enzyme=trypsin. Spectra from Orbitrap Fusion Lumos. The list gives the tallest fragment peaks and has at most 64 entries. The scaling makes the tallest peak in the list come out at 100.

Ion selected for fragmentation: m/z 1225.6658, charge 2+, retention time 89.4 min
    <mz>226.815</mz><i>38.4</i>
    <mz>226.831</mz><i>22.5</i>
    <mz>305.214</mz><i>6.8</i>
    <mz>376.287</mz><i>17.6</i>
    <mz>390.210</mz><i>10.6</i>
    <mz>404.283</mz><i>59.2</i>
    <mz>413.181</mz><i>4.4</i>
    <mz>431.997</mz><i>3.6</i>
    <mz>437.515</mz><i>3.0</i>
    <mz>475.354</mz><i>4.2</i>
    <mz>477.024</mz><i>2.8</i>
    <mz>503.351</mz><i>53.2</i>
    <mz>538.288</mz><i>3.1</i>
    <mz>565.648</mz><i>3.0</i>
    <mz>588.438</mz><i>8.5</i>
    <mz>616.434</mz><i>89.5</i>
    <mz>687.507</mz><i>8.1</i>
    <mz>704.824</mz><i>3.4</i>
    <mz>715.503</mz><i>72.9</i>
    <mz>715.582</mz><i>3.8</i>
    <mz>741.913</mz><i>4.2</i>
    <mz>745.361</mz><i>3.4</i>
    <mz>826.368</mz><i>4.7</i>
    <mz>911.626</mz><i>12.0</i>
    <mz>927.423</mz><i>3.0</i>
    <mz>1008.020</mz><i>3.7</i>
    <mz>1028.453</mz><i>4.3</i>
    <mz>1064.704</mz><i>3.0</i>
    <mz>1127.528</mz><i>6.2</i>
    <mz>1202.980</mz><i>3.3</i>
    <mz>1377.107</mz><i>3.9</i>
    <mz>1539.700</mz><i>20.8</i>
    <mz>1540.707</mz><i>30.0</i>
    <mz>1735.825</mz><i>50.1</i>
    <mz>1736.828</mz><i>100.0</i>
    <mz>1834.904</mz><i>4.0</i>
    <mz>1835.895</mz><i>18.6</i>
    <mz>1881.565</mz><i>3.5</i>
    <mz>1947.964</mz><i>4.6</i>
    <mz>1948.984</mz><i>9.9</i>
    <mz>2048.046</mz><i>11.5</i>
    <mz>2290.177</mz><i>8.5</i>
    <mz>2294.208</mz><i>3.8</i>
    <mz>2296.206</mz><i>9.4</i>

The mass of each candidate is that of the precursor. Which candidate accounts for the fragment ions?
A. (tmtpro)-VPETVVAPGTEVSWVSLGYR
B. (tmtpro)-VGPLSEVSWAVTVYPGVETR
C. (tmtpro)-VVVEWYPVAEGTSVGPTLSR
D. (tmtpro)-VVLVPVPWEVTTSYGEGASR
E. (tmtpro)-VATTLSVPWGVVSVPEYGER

(tmtpro)-VVLVPVPWEVTTSYGEGASR (D). Matched fragment ions of the b and y series: 1 for A, 1 for B, 3 for C, 14 for D and 1 for E.

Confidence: very strong, 99%
Explained peaks: 1736.83 y16 M+1, 616.43 b3, 715.50 b4, 404.28 b1, 503.35 b2, 1735.83 y16, 1540.71 y14 M+1, 1539.70 y14, 376.29 a1, 911.63 b6, 390.21 y4, 1948.98 y18 M+1, 588.44 a3, 687.51 a4, 305.21 intact tag, 1127.53 y11, 826.37 y8, 1947.96 y18, 413.18 PWE internal, 1028.45 y10, 475.35 a2, 1834.90 y17, 927.42 y9